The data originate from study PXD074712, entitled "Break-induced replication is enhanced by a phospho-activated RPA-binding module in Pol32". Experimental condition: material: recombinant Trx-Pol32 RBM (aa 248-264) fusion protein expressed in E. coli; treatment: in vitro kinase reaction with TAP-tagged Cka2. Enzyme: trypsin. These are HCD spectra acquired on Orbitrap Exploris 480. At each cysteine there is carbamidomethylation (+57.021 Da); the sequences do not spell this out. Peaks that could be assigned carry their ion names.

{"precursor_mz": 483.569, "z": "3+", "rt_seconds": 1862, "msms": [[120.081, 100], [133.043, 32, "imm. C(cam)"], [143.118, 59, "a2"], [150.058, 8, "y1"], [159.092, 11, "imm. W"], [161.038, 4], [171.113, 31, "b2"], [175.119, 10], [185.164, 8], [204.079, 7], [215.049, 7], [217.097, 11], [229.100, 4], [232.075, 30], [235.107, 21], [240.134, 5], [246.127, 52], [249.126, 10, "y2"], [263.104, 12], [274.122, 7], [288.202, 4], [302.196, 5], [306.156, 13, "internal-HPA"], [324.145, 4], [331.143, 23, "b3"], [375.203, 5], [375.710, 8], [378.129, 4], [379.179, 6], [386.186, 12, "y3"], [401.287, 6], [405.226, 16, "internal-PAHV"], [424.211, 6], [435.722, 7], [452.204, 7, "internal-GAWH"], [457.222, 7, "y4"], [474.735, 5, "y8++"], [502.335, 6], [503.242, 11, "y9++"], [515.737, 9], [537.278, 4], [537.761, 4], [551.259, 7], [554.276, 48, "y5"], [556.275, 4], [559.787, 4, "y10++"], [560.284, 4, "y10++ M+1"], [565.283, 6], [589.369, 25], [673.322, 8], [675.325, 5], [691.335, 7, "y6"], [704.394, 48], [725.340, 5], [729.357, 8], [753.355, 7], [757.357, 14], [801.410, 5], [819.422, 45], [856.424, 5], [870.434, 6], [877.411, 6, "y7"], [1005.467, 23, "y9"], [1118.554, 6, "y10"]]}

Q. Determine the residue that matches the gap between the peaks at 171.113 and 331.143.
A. Taking the difference yields 160.030, in agreement with cysteine (C) with carbamidomethylation, residue mass 160.031.

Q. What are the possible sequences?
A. VACIGAWHPAHVM (99%)

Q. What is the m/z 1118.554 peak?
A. m/z 1118.554 is y10: the last 10 residues (IGAWHPAHVM), charge 1+.

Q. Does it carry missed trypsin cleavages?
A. Missed sites: 0.